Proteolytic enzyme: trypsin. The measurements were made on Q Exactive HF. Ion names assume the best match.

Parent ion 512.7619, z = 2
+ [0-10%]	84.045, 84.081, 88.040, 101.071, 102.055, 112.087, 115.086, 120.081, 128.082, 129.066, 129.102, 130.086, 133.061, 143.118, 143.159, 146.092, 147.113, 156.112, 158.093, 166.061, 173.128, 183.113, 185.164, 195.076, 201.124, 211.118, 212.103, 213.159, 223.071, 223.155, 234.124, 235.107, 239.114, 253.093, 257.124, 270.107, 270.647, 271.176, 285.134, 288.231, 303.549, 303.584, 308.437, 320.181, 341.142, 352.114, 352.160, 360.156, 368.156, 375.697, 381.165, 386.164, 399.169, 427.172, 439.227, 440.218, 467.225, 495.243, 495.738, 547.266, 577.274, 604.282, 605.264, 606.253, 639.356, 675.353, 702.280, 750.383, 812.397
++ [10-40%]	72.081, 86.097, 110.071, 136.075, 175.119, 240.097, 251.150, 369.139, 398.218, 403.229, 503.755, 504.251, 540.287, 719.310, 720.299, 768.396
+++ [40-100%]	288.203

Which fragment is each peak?
y1 +R: 175.119
y2 +I: 288.203
y3 +D: 403.229
y4 +H: 540.287
y4++: 270.647
y5 +V: 639.356
y5++: 320.181
y6 +E: 768.396
b2 +QQ: 257.124
b3 +E: 386.164
y1-NH3: 158.093
y2-NH3: 271.176
y6-H2O: 750.383
y6-H2O++: 375.697
y7-NH3++: 440.218
b2-H2O: 239.114
b2-NH3: 240.097
b3-H2O: 368.156
b3-NH3: 369.139
b4-H2O: 467.225
b5-H2O: 604.282
b5-NH3: 605.264
b6-H2O: 719.310
b6-NH3: 720.299
b6-H2O++: 360.156
a1: 101.071
p-H2O++: 503.755
p-NH3++: 504.251
internal-HD: 253.093
internal-VHD: 352.160
imm. V: 72.081
imm. E-H2O: 84.045
imm. L/I: 86.097
imm. D: 88.040
imm. E: 102.055
imm. H: 110.071
imm. R-NH3: 112.087

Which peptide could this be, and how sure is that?
1. QQEVHDIR - confident, 99%